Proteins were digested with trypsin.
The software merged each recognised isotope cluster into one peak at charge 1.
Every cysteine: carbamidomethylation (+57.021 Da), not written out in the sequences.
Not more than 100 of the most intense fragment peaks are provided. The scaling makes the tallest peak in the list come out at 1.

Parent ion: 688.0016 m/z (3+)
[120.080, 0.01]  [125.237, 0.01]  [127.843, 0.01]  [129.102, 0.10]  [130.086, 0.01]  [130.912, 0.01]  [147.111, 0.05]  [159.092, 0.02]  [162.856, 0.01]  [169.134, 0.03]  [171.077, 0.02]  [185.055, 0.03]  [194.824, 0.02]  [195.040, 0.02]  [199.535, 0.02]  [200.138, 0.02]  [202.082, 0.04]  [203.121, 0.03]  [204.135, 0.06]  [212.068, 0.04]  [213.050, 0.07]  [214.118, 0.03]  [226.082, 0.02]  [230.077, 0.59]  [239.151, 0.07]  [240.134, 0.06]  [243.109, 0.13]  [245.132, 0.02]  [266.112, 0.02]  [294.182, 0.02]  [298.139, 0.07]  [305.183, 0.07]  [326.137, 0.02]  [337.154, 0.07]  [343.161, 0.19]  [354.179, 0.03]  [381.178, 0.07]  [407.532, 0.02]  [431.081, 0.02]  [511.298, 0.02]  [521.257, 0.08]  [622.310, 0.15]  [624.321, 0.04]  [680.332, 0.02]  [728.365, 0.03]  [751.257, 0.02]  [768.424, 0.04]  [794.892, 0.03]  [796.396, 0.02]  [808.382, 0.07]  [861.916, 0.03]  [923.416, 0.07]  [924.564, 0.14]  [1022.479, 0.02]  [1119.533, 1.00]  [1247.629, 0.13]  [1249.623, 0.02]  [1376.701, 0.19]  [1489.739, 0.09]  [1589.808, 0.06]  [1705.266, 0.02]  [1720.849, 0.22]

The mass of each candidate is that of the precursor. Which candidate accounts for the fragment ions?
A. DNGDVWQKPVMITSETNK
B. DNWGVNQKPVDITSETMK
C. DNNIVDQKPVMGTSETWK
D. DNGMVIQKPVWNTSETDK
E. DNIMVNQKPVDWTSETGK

It's E: DNIMVNQKPVDWTSETGK. Tally of matched b and y ions: 2 for A, 5 for B, 3 for C, 2 for D and 15 for E.

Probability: 99%
Ion assignments: 1119.53 is y10; 230.08 is b2; 343.16 is b3; 622.31 is y6; 1247.63 is y11; 243.11 is internal-NQ; 129.10 is y1-H2O; 1489.74 is y13; 521.26 is y5; 923.42 is y8; 305.18 is y3; 808.38 is y7; 213.05 is b2-NH3; 204.14 is y2; 147.11 is y1; 212.07 is b2-H2O; 624.32 is y11^2; 202.08 is a2; 214.12 is internal-VN; 794.89 is y14^2; 1022.48 is y9; 326.14 is b3-NH3; 245.13 is internal-IM; 159.09 is immonium W; 130.09 is y1-NH3